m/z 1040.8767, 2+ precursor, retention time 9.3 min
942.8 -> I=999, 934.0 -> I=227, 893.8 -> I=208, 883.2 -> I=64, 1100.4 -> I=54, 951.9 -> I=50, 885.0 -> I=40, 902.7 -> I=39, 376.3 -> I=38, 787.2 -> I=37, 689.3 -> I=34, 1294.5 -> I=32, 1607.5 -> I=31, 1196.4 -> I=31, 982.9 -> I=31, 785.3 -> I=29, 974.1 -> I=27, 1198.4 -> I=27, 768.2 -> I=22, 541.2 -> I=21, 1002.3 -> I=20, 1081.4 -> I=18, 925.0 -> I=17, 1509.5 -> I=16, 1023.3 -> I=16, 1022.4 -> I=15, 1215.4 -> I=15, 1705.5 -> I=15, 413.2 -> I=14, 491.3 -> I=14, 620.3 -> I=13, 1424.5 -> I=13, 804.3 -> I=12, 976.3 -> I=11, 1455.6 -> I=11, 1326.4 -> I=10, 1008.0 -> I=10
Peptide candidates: {"[TMT6plex]-NS[Phospho]QEDS[Phospho]EDS[Phospho]EDK[TMT6plex]": "highly likely"}
Modified residues: a TMT 6/10/11-plex tag on the N-terminus, phosphorylation on S2, phosphorylation on S6, phosphorylation on S9 and a TMT 6/10/11-plex tag on K12
Calculated monoisotopic mass: 2079.7366 Da
Precursor mass error: +1.1 ppm
Backbone bonds with an ion: 6 of 11
Protein: Nuclear ubiquitous casein and cyclin-dependent kinase substrate 1 (NUCKS1, Q9H1E3)
Species: Homo sapiens
Order not fixed by the main ion series: N1-E4, S6-D8
What each peak is: 376.3 is y(1), 491.3 is y(2), 620.3 is y(3), 787.2 is y(4), 1198.4 is y(7), 768.2 is b(4), 883.2 is b(5), 1294.5 is b(8), 1705.5 is b(11), 689.3 is y(4)-H3PO4, 804.3 is y(5)-H3PO4, 1100.4 is y(7)-H3PO4, 1215.4 is y(8)-H3PO4, 1424.5 is y(9)-H2O, 413.2 is b(2)-H3PO4, 541.2 is b(3)-H3PO4, 785.3 is b(5)-H3PO4, 1081.4 is b(7)-H3PO4, 1196.4 is b(8)-H3PO4, 1607.5 is b(11)-H3PO4

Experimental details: Species: Homo sapiens. The study examines how short (3 h) amino acid withdrawal remodels the phosphoproteome of cytosolic and nuclear fractions of HEK293T cells. Fractionated samples from fed and starved cells were combined by TMT labelling, enriched for phosphopeptides and split into high-pH fractions. Recorded for this sample: strain: HEK293T; material: cells; extract: phosphopeptide enrichment (Fe-NTA); fraction: 1. Protease used: trypsin. MS instrument: Orbitrap Fusion Lumos | fragmentation: CID. Fragment m/z values are accurate only to about 0.5.